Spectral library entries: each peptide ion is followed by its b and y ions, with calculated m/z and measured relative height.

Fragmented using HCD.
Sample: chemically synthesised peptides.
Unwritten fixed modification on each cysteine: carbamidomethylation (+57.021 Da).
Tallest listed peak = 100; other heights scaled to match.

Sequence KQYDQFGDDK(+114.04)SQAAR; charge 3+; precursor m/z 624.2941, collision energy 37
175.119;22 <y1+>
246.156;14 <y2+>
257.161;8 <b2+>
317.193;21 <y3+>
387.714;3 <y6++>
420.224;7 <b3+>
445.252;28 <y4+>
502.741;2 <y8++>
532.284;100 <y5+>
535.251;13 <b4+>
663.310;12 <b5+>
774.422;16 <y6+>
810.378;3 <b6+>
867.400;2 <b7+>
889.449;15 <y7+>
982.427;4 <b8+>
1004.476;18 <y8+>
1061.497;28 <y9+>
1097.453;6 <b9+>
1208.565;11 <y10+>
1451.651;3 <y12+>

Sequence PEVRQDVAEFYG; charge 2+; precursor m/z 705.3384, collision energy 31
227.103;8 <b2+>
239.103;60 <y2+>
326.171;1 <b3+>
363.182;20 <b6++>
386.171;8 <y3+>
412.717;20 <b7++>
448.235;31 <b8++>
482.272;4 <b4+>
512.757;94 <b9++>
586.291;27 <b10++>
610.331;1 <b5+>
725.358;20 <b6+>
824.426;21 <b7+>
895.463;28 <b8+>
1024.506;100 <b9+>
1171.574;54 <b10+>
1183.574;2 <y10+>

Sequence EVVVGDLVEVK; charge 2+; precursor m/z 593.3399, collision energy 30
147.113;4 <y1+>
229.118;45 <b2+>
246.181;8 <y2+>
328.187;24 <b3+>
375.224;8 <y3+>
429.750;4 <y8++>
474.292;6 <y4+>
479.284;4 <y9++>
484.277;4 <b5+>
587.376;10 <y5+>
702.403;7 <y6+>
712.388;6 <b7+>
759.425;100 <y7+>
811.456;3 <b8+>
858.493;54 <y8+>
957.562;38 <y9+>

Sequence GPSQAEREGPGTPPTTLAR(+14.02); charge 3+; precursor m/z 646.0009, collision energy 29
155.081;13 <b2+>
189.135;1 <y1+>
242.114;5 <b3+>
336.706;7 <y6++>
370.172;4 <b4+>
385.232;100 <y7++>
435.756;1 <y8++>
441.209;1 <b5+>
456.712;1 <b9++>
474.303;1 <y4+>
505.239;2 <b10++>
512.793;3 <y10++>
533.749;3 <b11++>
575.351;4 <y5+>
584.273;10 <b12++>
632.799;3 <b13++>
672.404;37 <y6+>
683.875;5 <y13++>
748.397;14 <y14++>
769.457;56 <y7+>
783.915;36 <y15++>
847.945;12 <y16++>
855.396;3 <b8+>
870.504;1 <y8+>
874.434;1 <b18++>
891.461;30 <y17++>
912.417;8 <b9+>
1066.491;3 <b11+>
1167.539;28 <b12+>

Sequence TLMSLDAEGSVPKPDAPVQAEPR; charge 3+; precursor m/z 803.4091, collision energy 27
175.119;2 <y1+>
215.139;78 <b2+>
272.172;12 <y2+>
346.180;11 <b3+>
398.719;3 <y7++>
401.214;1 <y3+>
433.212;7 <b4+>
472.251;1 <y4+>
540.278;8 <y10++>
546.296;2 <b5+>
600.310;3 <y5+>
604.325;2 <y11++>
652.852;26 <y12++>
661.323;3 <b6+>
702.386;7 <y13++>
732.360;8 <b7+>
745.902;6 <y14++>
774.412;27 <y15++>
796.431;8 <y7+>
806.898;12 <b16++>
838.934;18 <y16++>
861.402;2 <b8+>
867.468;13 <y8+>
874.452;28 <y17++>
918.424;2 <b9+>
931.966;65 <y18++>
982.495;2 <y9+>
988.508;29 <y19++>
1005.456;2 <b10+>
1032.024;75 <y20++>
1079.548;26 <y10+>
1097.544;100 <y21++>
1154.086;2 <y22++>
1304.696;24 <y12+>